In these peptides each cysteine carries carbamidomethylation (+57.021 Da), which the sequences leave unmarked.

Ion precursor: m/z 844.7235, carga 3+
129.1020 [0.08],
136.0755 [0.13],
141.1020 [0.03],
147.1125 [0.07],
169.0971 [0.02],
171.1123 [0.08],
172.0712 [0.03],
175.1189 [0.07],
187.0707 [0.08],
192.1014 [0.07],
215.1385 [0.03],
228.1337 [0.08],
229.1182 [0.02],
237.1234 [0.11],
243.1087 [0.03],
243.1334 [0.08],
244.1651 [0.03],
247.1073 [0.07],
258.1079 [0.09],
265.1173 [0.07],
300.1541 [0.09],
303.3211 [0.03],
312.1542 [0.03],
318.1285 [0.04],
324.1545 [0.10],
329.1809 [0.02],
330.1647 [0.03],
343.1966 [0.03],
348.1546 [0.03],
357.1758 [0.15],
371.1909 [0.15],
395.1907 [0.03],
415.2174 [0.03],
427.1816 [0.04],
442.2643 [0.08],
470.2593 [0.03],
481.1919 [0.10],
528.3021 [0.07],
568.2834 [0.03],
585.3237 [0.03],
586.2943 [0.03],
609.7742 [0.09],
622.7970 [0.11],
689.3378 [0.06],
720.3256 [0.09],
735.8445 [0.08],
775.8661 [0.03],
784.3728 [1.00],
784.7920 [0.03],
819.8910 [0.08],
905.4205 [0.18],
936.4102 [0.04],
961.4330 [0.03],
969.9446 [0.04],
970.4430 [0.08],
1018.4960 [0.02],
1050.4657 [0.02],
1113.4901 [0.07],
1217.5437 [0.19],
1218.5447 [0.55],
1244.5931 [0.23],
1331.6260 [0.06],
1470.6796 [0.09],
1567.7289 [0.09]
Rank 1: YTTDLEGNAPPEPELTDRPCEK (very strong)
Calculated monoisotopic mass: 2531.1486 Da
Share of listed intensity explained: 60%
Backbone bonds with an ion: 11 of 21
Order not fixed by the main ion series: Y1-T2, T3-D4, E6-N8, P11-E12, P13-E14, T16-D17, R18-E21
Peaks accounted for: 129.1020 (y1-H2O), 136.0755 (Imm-Y), 141.1020 (internal AP-CO), 147.1125 (y1), 169.0971 (internal AP), 172.0712 (internal GN), 187.0707 (internal EG), 215.1385 (internal LT), 229.1182 (internal DL), 237.1234 (a2), 243.1087 (internal GNA), 243.1334 (internal LE), 247.1073 (b2-H2O), 265.1173 (b2), 300.1541 (internal LEG), 312.1542 (internal TDL-H2O), 318.1285 (internal TTD), 324.1545 (internal PPE), 330.1647 (internal TDL), 348.1546 (b3-H2O), 395.1907 (internal APPE), 481.1919 (b4), 622.7970 (y10^2), 689.3378 (y5), 735.8445 (y12^2), 775.8661 (y13-NH3^2), 784.3728 (y13^2), 819.8910 (y14^2), 905.4205 (y7), 961.4330 (y17-NH3^2), 969.9446 (y17^2), 970.4430 (y17^2 iso1), 1018.4960 (y8), 1244.5931 (y10), 1470.6796 (y12), 1567.7289 (y13)

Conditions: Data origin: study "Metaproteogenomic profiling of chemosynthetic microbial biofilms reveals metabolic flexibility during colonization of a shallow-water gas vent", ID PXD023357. The digest was prepared with trypsin.